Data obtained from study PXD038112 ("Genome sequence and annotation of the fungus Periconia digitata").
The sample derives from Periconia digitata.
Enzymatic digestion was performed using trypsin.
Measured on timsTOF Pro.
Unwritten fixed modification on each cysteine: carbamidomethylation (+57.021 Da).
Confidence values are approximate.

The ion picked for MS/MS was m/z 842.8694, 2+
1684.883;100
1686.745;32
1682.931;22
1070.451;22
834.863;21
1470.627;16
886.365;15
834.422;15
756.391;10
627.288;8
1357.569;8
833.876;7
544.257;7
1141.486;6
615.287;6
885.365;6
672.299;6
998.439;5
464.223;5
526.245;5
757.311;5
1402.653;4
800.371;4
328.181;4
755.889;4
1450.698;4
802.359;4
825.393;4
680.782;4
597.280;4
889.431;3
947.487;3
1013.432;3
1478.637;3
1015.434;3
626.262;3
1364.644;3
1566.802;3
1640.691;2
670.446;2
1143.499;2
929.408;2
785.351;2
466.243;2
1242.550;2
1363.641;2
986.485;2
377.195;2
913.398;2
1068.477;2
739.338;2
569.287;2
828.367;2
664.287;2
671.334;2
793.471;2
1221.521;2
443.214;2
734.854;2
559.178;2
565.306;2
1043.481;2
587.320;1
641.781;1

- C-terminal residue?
  Arginine (R)

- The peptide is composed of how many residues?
  15 amino acid residues.

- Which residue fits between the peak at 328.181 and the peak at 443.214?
  The observed gap, 115.033, agrees with the residue mass of aspartate (D), 115.027.

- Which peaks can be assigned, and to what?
  328.18 is b3, 377.20 is y3, 443.21 is b4, 464.22 is y4, 526.25 is b5-H2O, 544.26 is b5, 597.28 is b6-H2O, 615.29 is b6, 627.29 is y5, 785.35 is y14 2+, 800.37 is b8, 833.88 is p-H2O 2+, 885.37 is y7, 929.41 is b9, 1013.43 is y8, 1070.45 is y9, 1141.49 is y10, 1221.52 is b11, 1242.55 is y11, 1357.57 is y12, 1470.63 is y13

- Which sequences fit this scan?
  DVLDTAGQEEYSAMR, probability 99%

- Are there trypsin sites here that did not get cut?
  No.

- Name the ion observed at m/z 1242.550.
  The peak at m/z 1242.550 is y11: the last 11 residues (TAGQEEYSAMR), charge 1+.

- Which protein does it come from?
  Ras-domain-containing protein (PDIGIT_LOCUS15299, A0A9W4XX78), residues 59 to 73.